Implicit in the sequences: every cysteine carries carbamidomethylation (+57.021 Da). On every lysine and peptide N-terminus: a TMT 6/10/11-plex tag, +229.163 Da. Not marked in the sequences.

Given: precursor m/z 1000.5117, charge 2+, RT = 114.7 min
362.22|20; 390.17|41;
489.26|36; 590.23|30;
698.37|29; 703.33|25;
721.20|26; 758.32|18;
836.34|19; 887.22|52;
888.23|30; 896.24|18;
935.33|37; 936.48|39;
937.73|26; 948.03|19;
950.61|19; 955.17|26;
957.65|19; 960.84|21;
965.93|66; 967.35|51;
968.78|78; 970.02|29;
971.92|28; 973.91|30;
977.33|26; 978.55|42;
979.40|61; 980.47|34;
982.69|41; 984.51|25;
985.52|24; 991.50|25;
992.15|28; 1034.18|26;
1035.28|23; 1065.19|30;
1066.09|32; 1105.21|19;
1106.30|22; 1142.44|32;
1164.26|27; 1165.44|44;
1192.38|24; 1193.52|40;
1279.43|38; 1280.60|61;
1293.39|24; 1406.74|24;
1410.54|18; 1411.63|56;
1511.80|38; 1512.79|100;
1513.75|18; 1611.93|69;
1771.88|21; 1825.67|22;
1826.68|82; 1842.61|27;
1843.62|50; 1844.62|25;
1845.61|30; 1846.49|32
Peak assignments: y7 (836.34), y8 +V (935.33), y11 +SAV (1192.38), y12 +S (1279.43), y13 +M (1410.54), y14 +T (1511.80), b1 +C (390.17), b2 +V (489.26), b3 +T (590.23), b4 +M (721.20), b15 (1825.67), b4-H2O (703.33), a1 (362.22), p-H2O 2+ (991.50)
Possible peptides:
1. CVTMSSAVVQLYAADR (prob. 99%)
Modified residues: only the fixed ones
Molecular formula: C82[13C]4H143N22[15N]O27S2
Calculated monoisotopic mass: 1999.0070 Da
Precursor mass error: +0.9 ppm
Matched intensity: 18%
Bonds covered: 8 of 15
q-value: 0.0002
Protein: Actin nucleation-promoting factor WASL (WASL, O00401)
Observed mass: 1999.009 Da
Residues the ladder does not order: S6-V8, Q10-D15

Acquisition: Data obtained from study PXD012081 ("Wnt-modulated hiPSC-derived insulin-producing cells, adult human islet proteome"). The sample was obtained from Homo sapiens. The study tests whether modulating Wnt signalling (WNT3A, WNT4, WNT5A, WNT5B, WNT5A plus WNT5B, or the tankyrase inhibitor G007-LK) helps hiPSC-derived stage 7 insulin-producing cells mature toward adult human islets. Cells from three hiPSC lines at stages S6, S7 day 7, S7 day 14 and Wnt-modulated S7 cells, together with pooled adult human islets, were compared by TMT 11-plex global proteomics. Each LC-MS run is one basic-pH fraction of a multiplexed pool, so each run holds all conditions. Sample conditions: run type: fraction series; material: hiPSC-derived pancreatic endocrine cells and adult pancreatic islets (mixed in TMT pool); extract: basic pH reversed-phase peptide fraction. Cleavage enzyme: trypsin. Acquisition: CID on Orbitrap Fusion. Expect fragment mass errors of up to 0.5 m/z.